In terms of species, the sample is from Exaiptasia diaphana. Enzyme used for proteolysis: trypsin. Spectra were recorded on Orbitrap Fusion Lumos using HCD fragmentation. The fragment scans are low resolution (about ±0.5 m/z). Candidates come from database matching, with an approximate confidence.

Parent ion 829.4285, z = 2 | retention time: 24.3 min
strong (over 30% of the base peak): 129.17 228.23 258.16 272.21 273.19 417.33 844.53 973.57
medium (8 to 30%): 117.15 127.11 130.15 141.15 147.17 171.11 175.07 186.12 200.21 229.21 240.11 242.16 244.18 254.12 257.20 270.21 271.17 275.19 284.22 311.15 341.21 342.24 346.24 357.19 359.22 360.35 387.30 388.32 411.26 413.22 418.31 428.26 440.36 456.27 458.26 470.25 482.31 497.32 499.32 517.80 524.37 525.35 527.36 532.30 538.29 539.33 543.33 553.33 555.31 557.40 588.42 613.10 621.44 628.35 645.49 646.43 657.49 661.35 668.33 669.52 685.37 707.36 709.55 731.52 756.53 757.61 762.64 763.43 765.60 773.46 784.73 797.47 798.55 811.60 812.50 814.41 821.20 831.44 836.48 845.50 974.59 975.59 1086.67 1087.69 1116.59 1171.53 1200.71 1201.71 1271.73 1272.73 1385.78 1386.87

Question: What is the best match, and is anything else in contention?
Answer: (cam)-SKNANLEAQLDAAQK
ID confidence: 0.85
Other contenders: something else - 0.15

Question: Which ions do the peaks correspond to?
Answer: 129.17 is y1-H2O, 417.33 is y4, 273.19 is b2, 973.57 is y9, 844.53 is y8, 974.59 is y9 isotope, 645.49 is y6, 1385.78 is y13, 387.30 is b3, 275.19 is y2, 147.17 is y1, 1386.87 is y13 isotope, 1200.71 is y11, 346.24 is y3, 1086.67 is y10, 532.30 is y5, 1271.73 is y12, 257.20 is y2-H2O, 555.31 is b5-NH3, 773.46 is y7, 1087.69 is y10 isotope, 657.49 is a6, 418.31 is y4 isotope, 757.61 is y14++, 458.26 is b4, 845.50 is y8 isotope, 1201.71 is y11 isotope, 440.36 is b4-H2O, 117.15 is a1, 797.47 is b7-NH3, 359.22 is a3, 628.35 is y6-NH3, 814.41 is b7, 668.33 is b6-NH3, 685.37 is b6

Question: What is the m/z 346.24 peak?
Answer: For m/z 346.24, the assignment is y3: the last 3 residues (AQK), charge 1+.

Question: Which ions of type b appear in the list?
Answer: b2, b3, b4, b6 and b7.